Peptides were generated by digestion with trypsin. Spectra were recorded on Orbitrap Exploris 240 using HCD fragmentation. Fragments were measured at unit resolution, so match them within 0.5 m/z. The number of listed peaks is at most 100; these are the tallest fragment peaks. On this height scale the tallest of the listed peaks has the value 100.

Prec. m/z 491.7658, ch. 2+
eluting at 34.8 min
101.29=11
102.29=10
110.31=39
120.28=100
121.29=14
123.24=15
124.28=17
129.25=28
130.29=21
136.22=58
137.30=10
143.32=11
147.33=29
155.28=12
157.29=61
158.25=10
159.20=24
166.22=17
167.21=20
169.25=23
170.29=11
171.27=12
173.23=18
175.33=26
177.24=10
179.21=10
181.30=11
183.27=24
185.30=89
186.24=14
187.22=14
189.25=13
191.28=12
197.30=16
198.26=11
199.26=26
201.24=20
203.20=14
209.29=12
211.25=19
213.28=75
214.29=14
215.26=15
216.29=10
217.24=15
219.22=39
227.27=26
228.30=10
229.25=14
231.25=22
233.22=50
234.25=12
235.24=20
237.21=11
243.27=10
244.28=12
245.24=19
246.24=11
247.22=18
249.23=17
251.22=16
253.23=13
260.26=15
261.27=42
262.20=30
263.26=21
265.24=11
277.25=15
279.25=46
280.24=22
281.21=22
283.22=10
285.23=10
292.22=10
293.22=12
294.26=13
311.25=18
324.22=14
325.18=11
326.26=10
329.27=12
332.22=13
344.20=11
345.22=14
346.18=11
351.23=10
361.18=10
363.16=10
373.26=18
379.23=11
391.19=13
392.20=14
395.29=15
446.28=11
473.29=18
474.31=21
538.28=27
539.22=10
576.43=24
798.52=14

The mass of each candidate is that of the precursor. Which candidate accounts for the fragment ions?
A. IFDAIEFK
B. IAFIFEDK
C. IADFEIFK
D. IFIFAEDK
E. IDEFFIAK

Option B, IAFIFEDK. The matched b and y ions number 3 for A, 8 for B, 5 for C, 5 for D and 2 for E.

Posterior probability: 0.99
Peaks accounted for: imm F = 120.28, y_1 = 147.33, a_2 = 157.29, b_2-H2O = 167.21, b_2 = 185.30, b_3 = 332.22, y_3 = 391.19, y_4 = 538.28, y_4 isotope = 539.22, y_6 = 798.52